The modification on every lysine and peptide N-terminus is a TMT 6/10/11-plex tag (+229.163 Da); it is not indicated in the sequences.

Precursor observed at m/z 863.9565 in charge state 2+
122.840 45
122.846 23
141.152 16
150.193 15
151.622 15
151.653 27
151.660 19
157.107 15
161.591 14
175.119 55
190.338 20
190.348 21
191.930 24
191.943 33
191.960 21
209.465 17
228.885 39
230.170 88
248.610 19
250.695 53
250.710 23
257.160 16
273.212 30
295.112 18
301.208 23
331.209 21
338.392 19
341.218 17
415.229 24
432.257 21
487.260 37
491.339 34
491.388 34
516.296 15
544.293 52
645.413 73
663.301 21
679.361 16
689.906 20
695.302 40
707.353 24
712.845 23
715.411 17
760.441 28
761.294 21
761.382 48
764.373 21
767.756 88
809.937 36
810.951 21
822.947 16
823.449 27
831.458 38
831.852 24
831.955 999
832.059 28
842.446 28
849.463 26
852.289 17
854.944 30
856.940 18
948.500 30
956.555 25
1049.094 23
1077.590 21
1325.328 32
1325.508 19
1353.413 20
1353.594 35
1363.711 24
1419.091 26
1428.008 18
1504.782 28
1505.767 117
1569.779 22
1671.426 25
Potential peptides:
  ANEYGIAM[+15.9949]VTTGVR (confidence 0.90)
Molecular formula: C71[13C]4H124N19[15N]O24S | Mass error: +3.6 ppm | Protein: Bifunctional purine biosynthesis protein PurH (purH, A0A0M2G5V7) | Protein's organism: Lacticaseibacillus rhamnosus | Order not shown by the fragments: N2-E3, I6-A7, M8-T10, G12-V13
Assignments: y1-18 at 157.11 | y1 at 175.12 | cleaved tag at 230.17 | y2-17 at 257.16 | a1 at 273.21 | b1 at 301.21 | y3 at 331.21 | y4-17 at 415.23 | y4 at 432.26 | a3 at 516.30 | b3 at 544.29 | a4 at 679.36 | b4 at 707.35 | y7-64 at 715.41 | b5 at 764.37 | prec-64^2 at 831.96 | prec-18^2 at 854.94 | b7 at 948.50 | y10-64 at 956.56

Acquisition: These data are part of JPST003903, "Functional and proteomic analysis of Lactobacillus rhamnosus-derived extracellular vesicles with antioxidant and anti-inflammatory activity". This sample is of Lacticaseibacillus rhamnosus origin. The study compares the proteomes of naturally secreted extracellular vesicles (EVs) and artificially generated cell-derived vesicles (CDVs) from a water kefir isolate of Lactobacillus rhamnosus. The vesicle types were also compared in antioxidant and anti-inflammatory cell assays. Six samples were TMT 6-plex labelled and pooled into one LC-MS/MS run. Vesicles lysed in 8 M urea, reduced with DTT, alkylated with iodoacetamide, trypsin digested, C18 desalted, TMT 6-plex labelled and pooled; nano-LC on PepMap C18 50 cm, 180 min gradient, Orbitrap Exploris 480. Sample conditions: strain: BS-Pro-8 (KCTC 15876BP); material: bacterial vesicles (extracellular vesicles and cell-derived vesicles, pooled); method: TMT 6-plex, nano-LC C18, Orbitrap Exploris 480; tmt channels: extracellular vesicles and cell-derived vesicles. Proteins were subjected to digestion with trypsin. Spectra were acquired by HCD fragmentation.